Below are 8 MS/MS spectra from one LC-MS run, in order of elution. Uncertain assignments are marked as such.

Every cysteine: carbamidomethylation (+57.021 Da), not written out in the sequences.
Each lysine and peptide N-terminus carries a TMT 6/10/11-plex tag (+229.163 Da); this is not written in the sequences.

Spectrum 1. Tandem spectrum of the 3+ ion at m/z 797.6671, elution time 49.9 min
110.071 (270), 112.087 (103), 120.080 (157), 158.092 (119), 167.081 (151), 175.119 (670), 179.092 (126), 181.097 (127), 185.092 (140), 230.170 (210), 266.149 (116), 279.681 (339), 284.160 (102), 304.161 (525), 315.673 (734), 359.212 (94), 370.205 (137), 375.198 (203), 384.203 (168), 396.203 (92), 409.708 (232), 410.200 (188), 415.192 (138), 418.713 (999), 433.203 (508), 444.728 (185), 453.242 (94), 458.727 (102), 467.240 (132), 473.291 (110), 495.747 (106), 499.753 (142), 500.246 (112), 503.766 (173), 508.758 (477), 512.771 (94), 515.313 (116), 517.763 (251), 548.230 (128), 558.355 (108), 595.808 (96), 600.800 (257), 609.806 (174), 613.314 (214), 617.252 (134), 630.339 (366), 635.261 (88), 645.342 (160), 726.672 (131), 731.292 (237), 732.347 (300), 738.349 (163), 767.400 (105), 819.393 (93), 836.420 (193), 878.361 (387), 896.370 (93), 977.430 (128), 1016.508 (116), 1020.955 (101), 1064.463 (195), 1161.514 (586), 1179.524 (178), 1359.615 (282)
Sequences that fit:
- ERDHS(+79.97)PTPSVFNS(+79.97)DEER: almost certain
Peak identities: 418.71 b5-H3PO4^2, 315.67 b3^2, 175.12 y1, 1161.51 y10-H3PO4, 304.16 y2, 433.20 y3, 878.36 y7-H3PO4, 630.34 b3, 1359.62 y12-H3PO4, 110.07 H immonium, 517.76 b7-H3PO4^2, 731.29 y6-H3PO4, 613.31 b3-NH3, 230.17 tag ion, 375.20 b4-H2O^2, 1064.46 y9-H3PO4, 836.42 b5-H3PO4, 609.81 b9-H3PO4^2, 384.20 b4^2, 120.08 F immonium, 167.08 internal-PS-H2O, 185.09 internal-PS, 415.19 y3-H2O, 617.25 y5-H3PO4, 467.24 b6-H3PO4^2, 548.23 y4, 977.43 y8-H3PO4, 158.09 y1-NH3, 266.15 internal-PSV-H2O, 515.31 b2, 767.40 b4, 112.09 R-NH3 immonium, 284.16 internal-PSV, 359.21 b1

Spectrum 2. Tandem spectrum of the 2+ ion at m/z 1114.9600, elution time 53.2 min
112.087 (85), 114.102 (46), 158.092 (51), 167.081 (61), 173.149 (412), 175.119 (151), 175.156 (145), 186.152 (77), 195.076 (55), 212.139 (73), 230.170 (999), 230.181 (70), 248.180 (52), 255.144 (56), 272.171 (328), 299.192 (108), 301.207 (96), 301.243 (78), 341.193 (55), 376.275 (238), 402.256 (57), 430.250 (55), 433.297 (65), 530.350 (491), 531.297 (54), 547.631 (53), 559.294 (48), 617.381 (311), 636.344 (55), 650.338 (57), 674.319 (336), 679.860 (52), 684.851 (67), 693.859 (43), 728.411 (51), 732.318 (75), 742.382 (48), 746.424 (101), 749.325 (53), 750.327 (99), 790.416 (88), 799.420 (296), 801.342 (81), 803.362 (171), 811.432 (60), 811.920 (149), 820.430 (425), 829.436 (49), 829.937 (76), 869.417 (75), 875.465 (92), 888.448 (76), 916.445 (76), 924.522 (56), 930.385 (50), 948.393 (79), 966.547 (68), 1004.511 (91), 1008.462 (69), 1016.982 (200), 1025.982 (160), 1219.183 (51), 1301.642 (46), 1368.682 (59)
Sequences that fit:
- S(+79.97)TCGDS(+79.97)EVEEESPGK: highly likely
- ST(+79.97)CGDS(+79.97)EVEEESPGK: less likely
The peaks do not settle the modification site.
Peak identities, taking the likeliest candidate: 230.17 tag ion, 530.35 y3, 617.38 y4, 376.28 y1, 746.42 y5, 875.47 y6, 1004.51 y7, 732.32 b5-H3PO4, 433.30 y2, 728.41 y5-H2O, 1301.64 y10-H3PO4

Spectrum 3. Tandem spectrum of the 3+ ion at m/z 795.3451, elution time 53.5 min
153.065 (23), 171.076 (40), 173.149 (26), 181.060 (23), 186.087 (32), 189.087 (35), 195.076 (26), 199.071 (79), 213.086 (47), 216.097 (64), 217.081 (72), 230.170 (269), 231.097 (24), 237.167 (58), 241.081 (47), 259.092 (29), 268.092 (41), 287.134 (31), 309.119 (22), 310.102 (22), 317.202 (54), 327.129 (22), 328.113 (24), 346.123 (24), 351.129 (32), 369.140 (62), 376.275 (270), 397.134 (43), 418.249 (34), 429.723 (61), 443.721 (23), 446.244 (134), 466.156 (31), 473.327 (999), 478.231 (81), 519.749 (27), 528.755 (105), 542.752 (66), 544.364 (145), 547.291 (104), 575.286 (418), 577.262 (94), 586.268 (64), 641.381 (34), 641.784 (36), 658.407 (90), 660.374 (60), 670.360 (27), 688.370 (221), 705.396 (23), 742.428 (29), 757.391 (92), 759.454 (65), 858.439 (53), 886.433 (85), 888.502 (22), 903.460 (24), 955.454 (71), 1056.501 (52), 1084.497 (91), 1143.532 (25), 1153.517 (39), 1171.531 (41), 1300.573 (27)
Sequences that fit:
- SEEIS(+79.97)ESES(+79.97)EETNAPK: about even
- SEEIS(+79.97)ES(+79.97)ESEETNAPK: about even
The peaks do not settle the modification site.
Peak identities, taking the likeliest candidate: 473.33 y2, 575.29 b3, 376.28 y1, 230.17 tag ion, 688.37 b4, 544.36 y3, 446.24 b2, 547.29 a3, 757.39 b5-H3PO4, 658.41 y4, 886.43 b6-H3PO4, 199.07 internal-ES-H2O, 217.08 internal-ES, 759.45 y5, 216.10 internal-TN, 660.37 a4, 237.17 y2^2, 317.20 b1, 241.08 internal-EE-H2O, 213.09 internal-ET-H2O, 189.09 internal-ES-CO, 641.38 y4-NH3, 418.25 a2, 186.09 internal-NA, 287.13 internal-TNA, 259.09 internal-EE, 742.43 y5-NH3, 670.36 b4-H2O, 231.10 internal-ET, 346.12 internal-ESE, 328.11 internal-ESE-H2O, 888.50 y6

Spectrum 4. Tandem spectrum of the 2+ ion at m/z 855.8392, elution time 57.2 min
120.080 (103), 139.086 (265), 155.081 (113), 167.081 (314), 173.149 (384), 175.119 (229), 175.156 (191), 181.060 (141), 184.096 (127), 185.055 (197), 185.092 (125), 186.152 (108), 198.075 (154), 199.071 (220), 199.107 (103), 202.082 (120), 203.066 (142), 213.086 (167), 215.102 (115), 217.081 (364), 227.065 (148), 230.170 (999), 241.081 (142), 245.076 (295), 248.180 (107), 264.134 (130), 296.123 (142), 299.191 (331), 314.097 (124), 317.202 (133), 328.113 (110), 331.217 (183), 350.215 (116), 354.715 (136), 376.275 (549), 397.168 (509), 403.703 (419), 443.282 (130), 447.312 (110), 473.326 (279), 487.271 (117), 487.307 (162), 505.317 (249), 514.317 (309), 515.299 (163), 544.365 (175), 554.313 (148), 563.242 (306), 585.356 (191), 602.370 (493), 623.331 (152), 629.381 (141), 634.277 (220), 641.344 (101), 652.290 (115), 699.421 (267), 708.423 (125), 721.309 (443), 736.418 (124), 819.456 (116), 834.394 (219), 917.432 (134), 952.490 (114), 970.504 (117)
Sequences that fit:
- S(+79.97)PSASITDEDS(+79.97)NV: more likely than not
- SPS(+79.97)ASITDEDS(+79.97)NV: less likely
- S(+79.97)PSAS(+79.97)ITDEDSNV: less likely
The peaks do not settle the modification site.
Peak identities, taking the likeliest candidate: 230.17 tag ion, 397.17 b1, 721.31 b5-H2O, 563.24 b3-H2O, 634.28 b4-H2O, 834.39 b6-H2O, 554.31 b4-H3PO4, 970.50 b8-H3PO4, 215.10 y2-NH3, 652.29 b4, 641.34 b5-H3PO4

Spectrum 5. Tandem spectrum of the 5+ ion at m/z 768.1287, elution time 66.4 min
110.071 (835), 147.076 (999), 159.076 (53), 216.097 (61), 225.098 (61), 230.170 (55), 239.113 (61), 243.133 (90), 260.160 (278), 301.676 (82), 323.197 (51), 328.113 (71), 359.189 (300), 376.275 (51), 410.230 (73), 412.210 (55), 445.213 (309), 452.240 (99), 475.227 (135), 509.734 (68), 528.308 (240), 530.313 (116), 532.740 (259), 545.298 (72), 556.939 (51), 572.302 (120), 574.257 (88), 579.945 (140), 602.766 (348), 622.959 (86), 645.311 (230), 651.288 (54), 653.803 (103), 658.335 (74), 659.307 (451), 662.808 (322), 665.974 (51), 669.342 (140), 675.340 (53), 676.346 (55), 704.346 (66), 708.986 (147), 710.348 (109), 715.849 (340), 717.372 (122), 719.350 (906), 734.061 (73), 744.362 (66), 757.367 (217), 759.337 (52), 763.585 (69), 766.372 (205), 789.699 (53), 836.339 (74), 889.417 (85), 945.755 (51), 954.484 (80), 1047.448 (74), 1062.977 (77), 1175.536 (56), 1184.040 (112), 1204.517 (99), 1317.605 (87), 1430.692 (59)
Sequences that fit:
- TRDDGDEEGLLTHS(+79.97)EEELEHSQDTDADDGALQ: more likely than not
- TRDDGDEEGLLT(+79.97)HSEEELEHSQDTDADDGALQ: less likely
The peaks do not settle the modification site.
Peak identities, taking the likeliest candidate: 147.08 y1, 110.07 H immonium, 659.31 b10^2, 602.77 b9^2, 715.85 b11^2, 445.21 b6^2, 359.19 b4^2, 260.16 y2, 757.37 b5-NH3, 766.37 b12^2, 717.37 b4, 1184.04 b19-H3PO4^2, 1204.52 b9, 243.13 y2-NH3, 574.26 b8^2, 1317.61 b10, 889.42 b6, 301.68 b3^2, 1062.98 b17-H3PO4^2, 1047.45 b16^2, 509.73 b7^2, 225.10 internal-HS, 239.11 internal-TH, 216.10 internal-SQ, 1430.69 b11, 230.17 tag ion, 556.94 b13^3

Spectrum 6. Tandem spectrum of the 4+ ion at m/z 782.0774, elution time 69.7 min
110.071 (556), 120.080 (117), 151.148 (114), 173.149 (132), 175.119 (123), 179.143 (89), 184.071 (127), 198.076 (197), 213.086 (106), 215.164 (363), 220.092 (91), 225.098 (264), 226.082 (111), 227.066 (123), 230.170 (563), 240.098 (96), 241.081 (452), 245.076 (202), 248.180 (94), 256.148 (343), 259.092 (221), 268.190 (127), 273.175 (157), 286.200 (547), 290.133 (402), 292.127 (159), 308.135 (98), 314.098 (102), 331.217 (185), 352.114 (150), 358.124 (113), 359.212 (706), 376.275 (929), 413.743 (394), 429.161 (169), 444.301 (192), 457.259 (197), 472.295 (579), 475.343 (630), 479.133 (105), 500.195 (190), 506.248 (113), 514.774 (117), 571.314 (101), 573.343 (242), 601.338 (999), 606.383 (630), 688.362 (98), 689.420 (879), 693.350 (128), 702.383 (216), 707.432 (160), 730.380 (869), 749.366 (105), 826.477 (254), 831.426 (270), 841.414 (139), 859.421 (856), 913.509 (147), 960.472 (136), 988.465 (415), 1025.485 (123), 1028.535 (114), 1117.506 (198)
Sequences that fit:
- ELEEEEENS(+79.97)DEDELDSHT(+79.97)MVK: highly likely
Peak identities: 601.34 b3, 376.28 y1, 689.42 y4-H3PO4, 730.38 b4, 859.42 b5, 359.21 b1, 475.34 y2, 606.38 y3, 472.30 b2, 230.17 tag ion, 110.07 H immonium, 241.08 internal-EE-H2O, 988.47 b6, 413.74 y5-H3PO4^2, 831.43 a5, 225.10 internal-SH, 826.48 y5-H3PO4, 573.34 a3, 259.09 internal-EE, 702.38 a4, 245.08 internal-DE, 1117.51 b7, 457.26 y6-H3PO4^2, 444.30 a2, 331.22 a1, 913.51 y6-H3PO4, 841.41 b5-H2O, 960.47 a6, 693.35 y10-H3PO4^2, 227.07 internal-DE-H2O, 514.77 y7-H3PO4^2, 1028.54 y7-H3PO4, 506.25 y6^2, 571.31 y8-H3PO4^2

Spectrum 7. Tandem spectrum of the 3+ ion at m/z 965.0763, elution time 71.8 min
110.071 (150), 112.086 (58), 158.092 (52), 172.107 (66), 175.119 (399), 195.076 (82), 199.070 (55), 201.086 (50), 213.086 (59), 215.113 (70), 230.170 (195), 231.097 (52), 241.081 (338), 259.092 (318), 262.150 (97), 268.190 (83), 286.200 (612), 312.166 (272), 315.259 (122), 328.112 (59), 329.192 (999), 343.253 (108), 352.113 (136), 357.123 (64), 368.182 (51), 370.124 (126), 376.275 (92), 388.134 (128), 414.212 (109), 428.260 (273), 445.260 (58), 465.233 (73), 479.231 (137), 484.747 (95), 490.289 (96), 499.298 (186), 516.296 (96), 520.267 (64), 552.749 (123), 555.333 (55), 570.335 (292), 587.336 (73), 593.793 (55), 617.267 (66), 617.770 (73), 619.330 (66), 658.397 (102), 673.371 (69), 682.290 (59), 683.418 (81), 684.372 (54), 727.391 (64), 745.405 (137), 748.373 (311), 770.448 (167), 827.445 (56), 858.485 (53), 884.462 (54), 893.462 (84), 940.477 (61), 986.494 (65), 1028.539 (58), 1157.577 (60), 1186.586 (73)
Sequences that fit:
- IM(+15.99)EET(+79.97)SGM(+15.99)EEEEEEESIAAVPGR: about even
- IM(+15.99)EETS(+79.97)GM(+15.99)EEEEEEESIAAVPGR: about even
The peaks do not settle the modification site.
Peak identities, taking the likeliest candidate: 329.19 y3, 175.12 y1, 241.08 internal-EE-H2O, 259.09 internal-EE, 748.37 b4, 570.34 y6, 428.26 y4, 312.17 y3-NH3, 230.17 tag ion, 499.30 y5, 770.45 y8, 388.13 internal-EEE, 370.12 internal-EEE-H2O, 315.26 a1, 343.25 b1, 490.29 b2, 683.42 y7, 215.11 y2-NH3, 619.33 b3, 1157.58 y11, 112.09 R-NH3 immonium, 1028.54 y10, 555.33 b3-CH4SO, 684.37 b4-CH4SO, 231.10 internal-EE-CO, 158.09 y1-NH3

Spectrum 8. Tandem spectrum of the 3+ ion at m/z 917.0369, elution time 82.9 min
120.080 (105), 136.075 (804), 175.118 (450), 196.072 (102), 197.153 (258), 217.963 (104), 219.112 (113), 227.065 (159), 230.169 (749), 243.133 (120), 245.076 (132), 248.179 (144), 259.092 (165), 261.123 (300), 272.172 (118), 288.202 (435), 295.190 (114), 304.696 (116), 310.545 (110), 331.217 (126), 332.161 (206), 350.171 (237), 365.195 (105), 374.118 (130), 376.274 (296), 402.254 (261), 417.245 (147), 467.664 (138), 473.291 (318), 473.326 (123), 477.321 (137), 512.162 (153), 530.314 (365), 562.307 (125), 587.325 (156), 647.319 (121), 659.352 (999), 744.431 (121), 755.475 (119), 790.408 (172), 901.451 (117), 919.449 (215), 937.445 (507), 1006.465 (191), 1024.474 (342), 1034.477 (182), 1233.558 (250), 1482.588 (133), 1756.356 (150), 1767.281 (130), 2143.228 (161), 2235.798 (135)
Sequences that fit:
- TAAGEYDSVS(+79.97)ES(+79.97)EDEEMLEIR: highly likely
Peak identities: 659.35 b5, 136.08 Y immonium, 230.17 tag ion, 937.45 b7, 175.12 y1, 288.20 y2, 530.31 b4, 1024.47 b8, 473.29 b3, 402.25 b2, 919.45 y7, 1006.47 b8-H2O, 1034.48 y8, 790.41 y6, 259.09 internal-EE, 227.07 internal-ED-H2O, 417.25 y3, 245.08 internal-ED, 374.12 internal-EDE, 331.22 b1, 243.13 internal-LE, 901.45 y7-H2O

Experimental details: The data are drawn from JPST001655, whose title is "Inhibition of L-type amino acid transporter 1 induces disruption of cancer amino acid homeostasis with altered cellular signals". Taxonomy: Homo sapiens. Sample conditions: material: biliary tract cancer cells; strain: KKU-100; time: 15 min; extract: Fe(III)-IMAC phosphopeptide enrichment. Enzymatic digestion was performed using trypsin. Instrument used: Q Exactive.